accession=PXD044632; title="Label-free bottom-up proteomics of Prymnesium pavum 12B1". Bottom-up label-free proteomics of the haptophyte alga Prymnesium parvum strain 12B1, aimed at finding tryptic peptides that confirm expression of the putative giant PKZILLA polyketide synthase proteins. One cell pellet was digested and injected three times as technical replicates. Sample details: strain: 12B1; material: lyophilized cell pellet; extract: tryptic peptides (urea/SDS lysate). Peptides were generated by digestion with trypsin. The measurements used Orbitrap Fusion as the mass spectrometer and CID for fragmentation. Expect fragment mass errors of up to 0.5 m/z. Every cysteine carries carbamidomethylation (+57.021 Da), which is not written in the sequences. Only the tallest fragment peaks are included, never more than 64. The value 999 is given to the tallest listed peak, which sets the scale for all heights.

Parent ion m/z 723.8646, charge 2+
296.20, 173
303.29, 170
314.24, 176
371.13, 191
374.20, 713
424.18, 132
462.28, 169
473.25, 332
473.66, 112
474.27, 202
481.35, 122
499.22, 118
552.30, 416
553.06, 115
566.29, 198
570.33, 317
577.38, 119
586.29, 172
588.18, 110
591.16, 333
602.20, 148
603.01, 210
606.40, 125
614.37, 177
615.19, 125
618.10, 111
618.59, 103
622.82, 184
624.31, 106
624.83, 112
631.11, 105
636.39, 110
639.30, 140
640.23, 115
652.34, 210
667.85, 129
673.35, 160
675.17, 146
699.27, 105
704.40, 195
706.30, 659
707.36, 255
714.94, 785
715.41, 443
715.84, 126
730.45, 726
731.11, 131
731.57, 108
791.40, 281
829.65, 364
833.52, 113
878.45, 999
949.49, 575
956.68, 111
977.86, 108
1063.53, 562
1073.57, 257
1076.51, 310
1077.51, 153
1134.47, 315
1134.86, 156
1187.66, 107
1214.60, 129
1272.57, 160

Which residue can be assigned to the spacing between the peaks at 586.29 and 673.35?
The peaks are 87.06 apart, matching serine (S) with residue mass 87.03.

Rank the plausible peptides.
LEQSCVGSLVAQR 0.99

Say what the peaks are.
303.29 is y2 +QR, 374.20 is y3 +A, 473.25 is y4 +V, 586.29 is y5 +L, 673.35 is y6 +S, 730.45 is y7 +G, 829.65 is y8 +V, 1076.51 is y10 +SC, 603.01 is y11^2+ +Q, 371.13 is b3 +LEQ, 618.10 is b5 +SC, 1073.57 is b10, 1272.57 is b12 +AQ, 699.27 is b6-H2O, 714.94 is precursor-H2O^2+, 1077.51 is y10 iso1